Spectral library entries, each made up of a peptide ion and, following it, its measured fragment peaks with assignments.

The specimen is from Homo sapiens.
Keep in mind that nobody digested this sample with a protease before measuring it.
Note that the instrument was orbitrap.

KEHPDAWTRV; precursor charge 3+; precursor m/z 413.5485
86.10 ... 0.16, 102.06 ... 0.05 imm. E, 104.05 ... 0.06,
110.07 ... 1.00 imm. H, 129.10 ... 0.22, 130.05 ... 0.05,
130.07 ... 0.11, 132.10 ... 0.08, 136.08 ... 0.06,
138.07 ... 0.09, 158.06 ... 0.04, 159.09 ... 0.33 imm. W,
173.09 ... 0.07, 175.60 ... 0.09, 185.09 ... 0.15 int PD-CO,
189.59 ... 0.03 b3-NH3^2, 213.09 ... 0.30 int PD, 221.10 ... 0.06,
221.14 ... 0.05, 223.11 ... 0.05, 240.14 ... 0.08 b2-H2O,
241.13 ... 0.02, 249.10 ... 0.20 int EH-H2O, 250.08 ... 0.03,
258.15 ... 0.05 b2, 259.64 ... 0.06, 267.11 ... 0.26 int EH,
272.65 ... 0.07 y4-NH3^2, 274.19 ... 0.03 y2, 276.17 ... 0.11,
284.13 ... 0.10 int PDA, 295.10 ... 0.09, 311.15 ... 0.02,
358.21 ... 0.03 y3-NH3, 360.17 ... 0.03, 364.18 ... 0.03,
373.19 ... 0.22, 374.85 ... 0.14, 375.24 ... 0.51 y3,
377.19 ... 0.16 b3-H2O, 378.18 ... 0.27 b3-NH3, 395.21 ... 0.23 b3,
401.87 ... 0.03, 408.21 ... 0.03, 424.20 ... 0.03,
462.25 ... 0.14, 479.19 ... 0.06 int EHPD, 533.29 ... 0.16,
561.32 ... 0.55 y4, 590.26 ... 0.79 b5-NH3, 607.28 ... 0.11 b5,
632.35 ... 0.94 y5, 648.31 ... 0.14, 661.29 ... 0.07,
729.37 ... 0.05 y6-H2O, 745.36 ... 0.04, 747.38 ... 0.69 y6,
757.36 ... 0.04, 826.41 ... 0.03, 844.43 ... 0.70 y7,
845.43 ... 0.09, 908.39 ... 0.05, 1221.61 ... 0.13,
1238.63 ... 0.07 parent
Est. probability: 0.99

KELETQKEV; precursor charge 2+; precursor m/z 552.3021
78.44 ... 0.03, 84.05 ... 0.06 imm. E-H2O, 84.08 ... 0.71 imm. K-NH3,
86.10 ... 0.10 imm. L/I, 101.07 ... 0.03, 101.11 ... 0.04 a1,
102.06 ... 0.11 imm. E, 110.07 ... 0.87, 111.35 ... 0.04,
118.09 ... 0.04 y1, 129.10 ... 1.00, 138.07 ... 0.04,
140.80 ... 0.03, 174.95 ... 0.03, 183.11 ... 0.03,
195.11 ... 0.09, 209.10 ... 0.07, 213.12 ... 0.07,
216.76 ... 0.13, 227.10 ... 0.03, 229.12 ... 0.32 y2-H2O,
230.11 ... 0.04, 235.12 ... 0.13, 239.09 ... 0.04,
240.14 ... 0.23 b2-H2O, 241.12 ... 0.05 b2-NH3, 258.15 ... 0.04 b2,
324.39 ... 0.03, 375.22 ... 0.10 y3, 411.72 ... 0.04,
466.78 ... 0.04, 476.24 ... 0.04, 485.25 ... 0.07 b8-NH3^2,
487.25 ... 0.05 int ETQK, 487.64 ... 0.04, 502.77 ... 0.05,
510.25 ... 0.04, 521.96 ... 0.06, 525.28 ... 0.05,
530.96 ... 0.07, 531.28 ... 0.08, 542.75 ... 0.27,
542.95 ... 0.05, 543.24 ... 0.10, 543.78 ... 0.06 parent-NH3^2,
695.71 ... 0.04, 711.36 ... 0.07 b6-H2O, 729.37 ... 0.21 b6,
733.37 ... 0.06 y6, 739.35 ... 0.06, 804.39 ... 0.05,
835.85 ... 0.05, 840.42 ... 0.05, 846.46 ... 0.08 y7,
857.46 ... 0.07 b7, 858.45 ... 0.08, 867.38 ... 0.05,
868.39 ... 0.06, 869.38 ... 0.06, 901.44 ... 0.22,
965.44 ... 0.59, 986.51 ... 0.29 b8, 1020.49 ... 0.40,
1038.51 ... 0.45
Est. probability: 0.99

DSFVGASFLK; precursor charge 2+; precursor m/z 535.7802
74.06 ... 0.02, 84.08 ... 0.01 imm. K-NH3, 86.10 ... 0.10 imm. L/I,
91.06 ... 0.03, 120.08 ... 0.46 imm. F, 129.10 ... 0.02 y1-H2O,
130.05 ... 0.01, 133.09 ... 0.02, 147.11 ... 0.02 y1,
149.05 ... 0.03, 167.06 ... 0.24, 175.07 ... 0.06 a2,
203.07 ... 0.04 b2, 207.11 ... 0.03, 215.14 ... 0.01,
216.79 ... 0.03, 219.15 ... 0.06, 221.09 ... 0.01,
223.06 ... 0.06, 239.10 ... 0.09, 244.17 ... 0.01,
247.14 ... 0.01, 260.20 ... 0.05 y2, 281.05 ... 0.05,
287.06 ... 0.04, 297.08 ... 0.02, 299.06 ... 1.00,
304.03 ... 0.01, 304.13 ... 0.02, 332.12 ... 0.14 b3-H2O,
344.98 ... 0.07, 345.16 ... 0.02, 350.13 ... 0.04 b3,
359.03 ... 0.14, 363.17 ... 0.02 int GASF, 407.27 ... 0.02 y3,
415.04 ... 0.30, 448.26 ... 0.01, 476.25 ... 0.01,
494.30 ... 0.04 y4, 503.11 ... 0.06, 514.27 ... 0.01,
565.34 ... 0.02 y5, 592.32 ... 0.02, 622.36 ... 0.31 y6,
721.42 ... 0.16 y7, 868.49 ... 0.03 y8, 1035.55 ... 0.01
Est. probability: 0.99

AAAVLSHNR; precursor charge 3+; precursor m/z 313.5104
70.07 ... 0.03, 72.08 ... 0.33 imm. V, 74.06 ... 0.03,
86.10 ... 0.22 imm. L/I, 110.07 ... 0.10 imm. H, 112.09 ... 0.02 imm. R-NH3,
115.09 ... 0.53 a2, 129.10 ... 0.01, 143.08 ... 0.29 b2,
143.12 ... 0.36 int AV-CO, 169.10 ... 0.01, 171.11 ... 0.17 int AV,
173.13 ... 0.02 int LS-CO, 175.12 ... 0.06 y1, 181.06 ... 0.04,
183.08 ... 0.22, 185.17 ... 0.07 int VL-CO, 197.13 ... 0.03,
199.11 ... 0.02, 201.12 ... 0.02 int LS, 213.16 ... 0.02 int VL,
217.02 ... 0.03, 242.11 ... 0.02, 242.15 ... 0.06 int AAV,
248.12 ... 0.01 y4-H2O^2, 251.10 ... 0.02, 252.10 ... 0.20,
253.15 ... 0.02, 254.14 ... 0.04, 272.14 ... 0.02 y2-NH3,
289.16 ... 0.05 y2, 295.96 ... 0.10, 296.09 ... 0.03,
296.15 ... 0.01, 409.19 ... 0.02 y3-NH3, 426.22 ... 0.26 y3,
449.19 ... 0.04, 489.28 ... 0.05, 495.24 ... 0.02 y4-H2O,
496.23 ... 0.02 y4-NH3, 513.25 ... 0.78 y4, 608.33 ... 0.08 y5-H2O,
609.32 ... 0.04 y5-NH3, 626.34 ... 1.00 y5, 725.40 ... 0.20 y6,
796.44 ... 0.05 y7
Est. probability: 0.99